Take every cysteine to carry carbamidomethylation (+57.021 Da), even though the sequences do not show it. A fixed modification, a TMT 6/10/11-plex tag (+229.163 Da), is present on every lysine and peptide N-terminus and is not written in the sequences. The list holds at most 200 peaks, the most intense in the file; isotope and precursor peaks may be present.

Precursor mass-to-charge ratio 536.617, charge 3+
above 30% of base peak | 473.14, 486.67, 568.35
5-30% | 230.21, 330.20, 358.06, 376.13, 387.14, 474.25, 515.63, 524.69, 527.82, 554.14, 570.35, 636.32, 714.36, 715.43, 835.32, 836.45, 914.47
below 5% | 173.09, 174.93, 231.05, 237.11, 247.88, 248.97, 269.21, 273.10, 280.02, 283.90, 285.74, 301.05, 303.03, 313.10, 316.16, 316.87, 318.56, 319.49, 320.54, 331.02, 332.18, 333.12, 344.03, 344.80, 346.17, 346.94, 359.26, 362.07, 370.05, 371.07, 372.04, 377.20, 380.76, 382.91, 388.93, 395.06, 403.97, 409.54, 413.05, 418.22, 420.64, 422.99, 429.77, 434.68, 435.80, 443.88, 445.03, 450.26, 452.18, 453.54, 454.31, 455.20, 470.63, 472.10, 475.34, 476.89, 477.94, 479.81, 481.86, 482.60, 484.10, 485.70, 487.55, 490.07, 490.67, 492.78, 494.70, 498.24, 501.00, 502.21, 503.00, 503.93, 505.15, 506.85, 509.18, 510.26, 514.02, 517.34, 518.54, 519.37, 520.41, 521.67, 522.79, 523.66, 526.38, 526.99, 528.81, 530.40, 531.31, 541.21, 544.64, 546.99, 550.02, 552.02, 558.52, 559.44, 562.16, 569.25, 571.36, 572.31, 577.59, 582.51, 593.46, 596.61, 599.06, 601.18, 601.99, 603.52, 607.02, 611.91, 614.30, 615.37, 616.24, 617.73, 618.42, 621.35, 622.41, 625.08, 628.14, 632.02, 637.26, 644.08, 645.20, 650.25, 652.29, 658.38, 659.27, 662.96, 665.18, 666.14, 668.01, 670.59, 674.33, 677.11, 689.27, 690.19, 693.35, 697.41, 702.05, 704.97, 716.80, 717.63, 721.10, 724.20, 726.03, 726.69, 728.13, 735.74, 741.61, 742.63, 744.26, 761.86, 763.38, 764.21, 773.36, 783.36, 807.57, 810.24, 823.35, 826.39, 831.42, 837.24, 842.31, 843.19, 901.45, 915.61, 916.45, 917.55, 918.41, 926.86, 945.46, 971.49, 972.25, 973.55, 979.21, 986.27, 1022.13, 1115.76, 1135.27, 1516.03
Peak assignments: 376.13 is y1+ +K, 473.14 is y2+ +P, 636.32 is y3+ +Y, 387.14 is y4++ +H, 764.21 is b4+, 835.32 is b5+ +A, 418.22 is b5++, 486.67 is b6++ +H, 568.35 is b7++ +Y, 358.06 is y1-H2O+, 472.10 is b2-H2O+, 359.26 is y1-H2O+ isotope, 377.20 is y1+ isotope, 474.25 is y2+ isotope, 637.26 is y3+ isotope, 836.45 is b5+ isotope
Possible identities:
1) PYCNAHYPK (0.99)
Modifications: only the fixed ones | Molecular formula: C68[13C]8H112N16[15N]2O18S | Calculated mass: 1606.8332 Da | Backbone bonds with an ion: 5 of 8 | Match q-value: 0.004 | Residues the ladder does not order: P1-N4

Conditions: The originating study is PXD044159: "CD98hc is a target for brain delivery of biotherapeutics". The sample comes from Homo sapiens. The protease here was trypsin. The measurements used Orbitrap Fusion as the mass spectrometer and CID for fragmentation. Expect fragment mass errors of up to 0.5 m/z.